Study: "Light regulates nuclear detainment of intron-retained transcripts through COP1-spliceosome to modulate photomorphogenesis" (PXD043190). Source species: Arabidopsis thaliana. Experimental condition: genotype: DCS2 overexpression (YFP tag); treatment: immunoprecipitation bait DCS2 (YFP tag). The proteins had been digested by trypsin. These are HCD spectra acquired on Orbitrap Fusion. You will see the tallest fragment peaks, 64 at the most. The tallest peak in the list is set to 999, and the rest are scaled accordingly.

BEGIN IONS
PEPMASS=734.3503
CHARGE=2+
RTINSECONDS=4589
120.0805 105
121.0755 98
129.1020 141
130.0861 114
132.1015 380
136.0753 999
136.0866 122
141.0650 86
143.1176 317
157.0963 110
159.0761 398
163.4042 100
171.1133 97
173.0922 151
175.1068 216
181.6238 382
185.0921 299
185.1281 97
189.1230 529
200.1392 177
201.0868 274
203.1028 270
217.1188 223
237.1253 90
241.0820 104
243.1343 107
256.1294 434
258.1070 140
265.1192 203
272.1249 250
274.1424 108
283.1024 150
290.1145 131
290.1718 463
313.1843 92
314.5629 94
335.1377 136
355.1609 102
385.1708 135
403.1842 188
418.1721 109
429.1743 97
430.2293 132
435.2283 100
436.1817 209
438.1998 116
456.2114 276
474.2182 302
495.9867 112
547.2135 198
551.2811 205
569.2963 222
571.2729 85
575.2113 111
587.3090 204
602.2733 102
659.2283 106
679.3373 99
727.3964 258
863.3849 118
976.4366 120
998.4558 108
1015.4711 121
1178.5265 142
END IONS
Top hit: TTAEALQEGNYTGL (prob. 0.99)
Calculated monoisotopic mass: 1466.6889 Da
Precursor mass error: -1.9 ppm
Share of listed intensity explained: 64%
Backbone bonds with an ion: 9 of 13
Precursor neutral mass: 1466.686 Da
Peptide ends: one end was not made by the enzyme
Order taken from the database: Q7-N10
Labelled peaks:
mz,ion
132.10,y1
136.08,immonium Y
141.07,int(TG-H2O)
159.08,int(TG)
171.11,y2-H2O
173.09,int(TA)
175.11,a2
185.09,b2-H2O
185.13,int(AL)
189.12,y2
201.09,int(AE)
203.10,b2
237.13,int(YT-CO)
256.13,b3-H2O
258.11,int(QE)
265.12,int(YT)
272.12,int(AEA)
274.14,b3
290.17,y3
335.14,int(GNY)
385.17,b4-H2O
403.18,b4
429.17,int(QEGN)
435.23,y4-H2O
436.18,int(GNYT)
456.21,b5-H2O
474.22,b5
569.30,b6-H2O
587.31,b6
863.38,y8-H2O
998.46,b10-NH3
1015.47,b10
1178.53,b11